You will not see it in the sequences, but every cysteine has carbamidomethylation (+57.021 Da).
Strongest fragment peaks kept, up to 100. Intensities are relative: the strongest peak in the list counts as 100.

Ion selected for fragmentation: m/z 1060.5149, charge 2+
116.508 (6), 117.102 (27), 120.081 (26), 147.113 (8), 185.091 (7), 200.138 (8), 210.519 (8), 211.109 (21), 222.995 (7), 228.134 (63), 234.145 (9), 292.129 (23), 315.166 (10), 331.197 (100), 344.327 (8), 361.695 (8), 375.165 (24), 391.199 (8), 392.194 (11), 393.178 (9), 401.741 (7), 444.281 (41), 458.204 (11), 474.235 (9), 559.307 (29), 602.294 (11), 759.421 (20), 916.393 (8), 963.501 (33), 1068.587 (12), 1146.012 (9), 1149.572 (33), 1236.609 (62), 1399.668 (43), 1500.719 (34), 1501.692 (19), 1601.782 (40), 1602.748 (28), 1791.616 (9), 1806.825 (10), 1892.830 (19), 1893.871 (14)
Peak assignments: 120.081 [immonium F] | 147.113 [y(1)] | 185.091 [int(PS)] | 200.138 [a(2)] | 211.109 [b(2)-NH3] | 228.134 [b(2)] | 234.145 [y(2)] | 292.129 [int(SGF)] | 315.166 [b(3)] | 331.197 [y(3)] | 393.178 [int(SGFT)] | 444.281 [y(4)] | 559.307 [y(5)] | 602.294 [b(6)-H2O] | 759.421 [y(7)] | 1149.572 [y(11)] | 1236.609 [y(12)] | 1399.668 [y(13)] | 1500.719 [y(14)]
Putative peptide: VQSGFTTYSGEGFTVDLPSK (near certain)
Mass error: +2.0 ppm | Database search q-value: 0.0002 | Order not shown by the fragments: V1-Q2, G4-T6, G10-F13, T14-V15

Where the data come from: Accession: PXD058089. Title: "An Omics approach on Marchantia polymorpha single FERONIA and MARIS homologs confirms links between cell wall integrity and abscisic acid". Taxonomy: Marchantia polymorpha. Cleaved with trypsin. Instrument: Q Exactive Plus, HCD.